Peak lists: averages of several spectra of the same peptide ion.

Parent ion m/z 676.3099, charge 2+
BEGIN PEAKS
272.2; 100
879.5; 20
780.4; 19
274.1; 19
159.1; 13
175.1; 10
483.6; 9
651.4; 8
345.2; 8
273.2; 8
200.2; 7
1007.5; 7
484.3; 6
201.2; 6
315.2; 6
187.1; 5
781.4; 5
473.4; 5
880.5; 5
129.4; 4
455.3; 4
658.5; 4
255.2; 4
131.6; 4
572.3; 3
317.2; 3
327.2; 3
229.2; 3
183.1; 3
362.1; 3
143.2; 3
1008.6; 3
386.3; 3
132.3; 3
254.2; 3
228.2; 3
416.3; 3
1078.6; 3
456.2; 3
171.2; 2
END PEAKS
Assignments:
| m/z | ion |
|---|---|
| 175.1 | y1 |
| 272.2 | y2 |
| 651.4 | y5 |
| 780.4 | y6 |
| 879.5 | y7 |
| 1007.5 | y8 |
| 1078.6 | y9 |
| 159.1 | b2 |
| 274.1 | b3 |
| 345.2 | b4 |
| 473.4 | b5 |
| 572.3 | b6 |
| 254.2 | y2-H2O |
| 255.2 | y2-NH3 |
| 327.2 | b4-H2O |
| 455.3 | b5-H2O |
| 317.2 | a4 |
| 781.4 | y6 13C |
| 880.5 | y7 13C |
| 1008.6 | y8 13C |
Best hit: SADAQVEYTDPR
Reliability: 99%
Also possible: nothing close
Molecular formula: C56H86N16O23

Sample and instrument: The sample was sourced from Zea mays. Peptide fragmentation: HCD. Fragment m/z values are accurate only to about 0.5.